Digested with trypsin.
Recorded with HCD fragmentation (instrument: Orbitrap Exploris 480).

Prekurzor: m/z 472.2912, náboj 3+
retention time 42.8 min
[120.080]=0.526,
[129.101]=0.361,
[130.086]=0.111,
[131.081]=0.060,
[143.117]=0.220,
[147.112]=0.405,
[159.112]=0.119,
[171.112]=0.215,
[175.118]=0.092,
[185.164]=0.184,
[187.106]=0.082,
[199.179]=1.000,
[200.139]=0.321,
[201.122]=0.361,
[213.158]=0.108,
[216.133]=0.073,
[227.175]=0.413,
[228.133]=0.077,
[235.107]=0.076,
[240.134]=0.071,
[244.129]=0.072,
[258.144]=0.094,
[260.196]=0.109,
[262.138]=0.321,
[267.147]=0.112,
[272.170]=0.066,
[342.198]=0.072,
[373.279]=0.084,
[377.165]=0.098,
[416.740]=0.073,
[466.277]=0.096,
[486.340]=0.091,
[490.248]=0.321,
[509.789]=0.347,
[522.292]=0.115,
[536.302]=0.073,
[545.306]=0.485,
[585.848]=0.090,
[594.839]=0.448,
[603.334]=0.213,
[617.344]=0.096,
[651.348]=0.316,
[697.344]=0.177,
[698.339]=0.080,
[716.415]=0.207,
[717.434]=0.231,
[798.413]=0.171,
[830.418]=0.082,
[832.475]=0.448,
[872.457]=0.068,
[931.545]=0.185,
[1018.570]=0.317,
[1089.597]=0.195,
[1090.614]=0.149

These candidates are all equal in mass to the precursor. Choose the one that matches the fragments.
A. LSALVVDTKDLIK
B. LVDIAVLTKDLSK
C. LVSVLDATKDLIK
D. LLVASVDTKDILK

Candidate D. Count the b and y ions that match: 8 for A, 2 for B, 4 for C and 13 for D.

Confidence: strong, 90%
Interpreted peaks: 129.10 y1-H2O, 130.09 y1-NH3, 143.12 VA-CO internal, 147.11 y1, 159.11 SV-CO internal, 171.11 VA internal, 185.16 LV-CO internal, 187.11 SV internal, 199.18 a2, 213.16 LV internal, 216.13 KD-CO internal, 227.18 b2, 240.13 VAS-H2O internal, 244.13 KD internal, 258.14 VAS internal, 260.20 y2, 342.20 DIL internal, 373.28 y3, 416.74 y7(2+), 466.28 y8(2+), 509.79 y9(2+), 536.30 y10-H2O(2+), 545.31 y10(2+), 585.85 y11-H2O(2+), 594.84 y11(2+), 717.43 y6, 832.48 y7, 931.55 y8, 1018.57 y9, 1089.60 y10